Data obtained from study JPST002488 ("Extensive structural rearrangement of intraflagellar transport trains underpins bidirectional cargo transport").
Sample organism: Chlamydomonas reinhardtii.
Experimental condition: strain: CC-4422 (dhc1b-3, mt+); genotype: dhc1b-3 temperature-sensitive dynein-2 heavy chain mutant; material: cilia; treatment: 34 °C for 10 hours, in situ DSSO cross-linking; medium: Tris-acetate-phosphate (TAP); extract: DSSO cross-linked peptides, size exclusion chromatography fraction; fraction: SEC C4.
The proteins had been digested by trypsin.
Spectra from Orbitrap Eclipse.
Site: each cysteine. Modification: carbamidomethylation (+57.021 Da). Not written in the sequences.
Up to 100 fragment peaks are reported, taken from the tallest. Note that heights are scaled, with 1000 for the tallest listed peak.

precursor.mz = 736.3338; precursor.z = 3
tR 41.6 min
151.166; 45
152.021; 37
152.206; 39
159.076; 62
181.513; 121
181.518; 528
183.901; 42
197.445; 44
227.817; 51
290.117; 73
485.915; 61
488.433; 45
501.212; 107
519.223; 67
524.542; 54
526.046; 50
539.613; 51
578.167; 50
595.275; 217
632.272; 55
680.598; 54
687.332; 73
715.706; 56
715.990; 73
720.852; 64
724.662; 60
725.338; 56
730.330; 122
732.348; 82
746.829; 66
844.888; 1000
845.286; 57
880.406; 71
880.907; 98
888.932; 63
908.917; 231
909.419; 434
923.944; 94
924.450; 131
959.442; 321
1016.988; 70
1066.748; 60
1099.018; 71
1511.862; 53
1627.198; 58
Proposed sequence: TGMTGAPVSTDGFMSSADYRR - 90%
Modified residues: none
Chemical formula: C91H143N27O33S2
Backbone bonds with an ion: 7 of 20
Protein match: RNA helicase (CHLRE_01g021600v5, A0A2K3E652)
Neutral mass: 2205.980 Da
Order taken from the database: T1-G2, P7-V8, S9-D11, G12-R21
Ions assigned: y15^2+ = 844.888, y17^2+ iso1 = 909.419, y18^2+ = 959.442, y17^2+ = 908.917, y10^2+ = 595.275, precursor-18^3+ = 730.330, b6-18 = 501.212, y16^2+ iso1 = 880.907, b3 = 290.117, y16^2+ = 880.406, b6 = 519.223, y13^2+ = 746.829, b2 = 159.076